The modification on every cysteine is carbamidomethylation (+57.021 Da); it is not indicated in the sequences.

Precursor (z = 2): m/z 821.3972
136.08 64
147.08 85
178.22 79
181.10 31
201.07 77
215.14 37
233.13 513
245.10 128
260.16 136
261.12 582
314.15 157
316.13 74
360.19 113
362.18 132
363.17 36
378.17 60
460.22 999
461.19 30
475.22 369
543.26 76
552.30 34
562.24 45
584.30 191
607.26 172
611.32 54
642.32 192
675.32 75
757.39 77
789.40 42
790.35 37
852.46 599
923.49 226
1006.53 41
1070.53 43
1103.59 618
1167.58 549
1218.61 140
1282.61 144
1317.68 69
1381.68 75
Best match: PYVDPM[Oxidation]APLPRSGPE
P(correct): 0.90
Modified residues: oxidation on M6; Error: -4.3 ppm; Intensity explained: 68%; Observed mass: 1640.780 Da
Fragment assignments:
136.08 64 (immonium Y)
147.08 85 (unknown)
178.22 79 (unknown)
181.10 31 (unknown)
201.07 77 (unknown)
215.14 37 (unknown)
233.13 513 (a2)
245.10 128 (int(PM[Oxidation]))
260.16 136 (unknown)
261.12 582 (b2)
314.15 157 (unknown)
316.13 74 (int(PM[Oxidation]A))
360.19 113 (b3)
362.18 132 (unknown)
363.17 36 (unknown)
378.17 60 (int(YVD))
460.22 999 (unknown)
461.19 30 (unknown)
475.22 369 (b4)
543.26 76 (unknown)
552.30 34 (y11-CH4SO++)
562.24 45 (unknown)
584.30 191 (y11++)
607.26 172 (unknown)
611.32 54 (unknown)
642.32 192 (y6)
675.32 75 (unknown)
757.39 77 (unknown)
789.40 42 (parent-CH4SO++)
790.35 37 (b7)
852.46 599 (y8)
923.49 226 (y9)
1006.53 41 (y10-CH4SO)
1070.53 43 (y10)
1103.59 618 (y11-CH4SO)
1167.58 549 (y11)
1218.61 140 (y12-CH4SO)
1282.61 144 (y12)
1317.68 69 (y13-CH4SO)
1381.68 75 (y13)

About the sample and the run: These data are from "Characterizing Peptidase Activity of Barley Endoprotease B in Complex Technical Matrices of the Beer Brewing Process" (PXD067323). Species in the dataset: Hordeum vulgare subsp. vulgare and Komagataella phaffii. Data were acquired on peptides that had not been treated with a protease. Fragmentation by HCD; spectra measured on Orbitrap Fusion Lumos.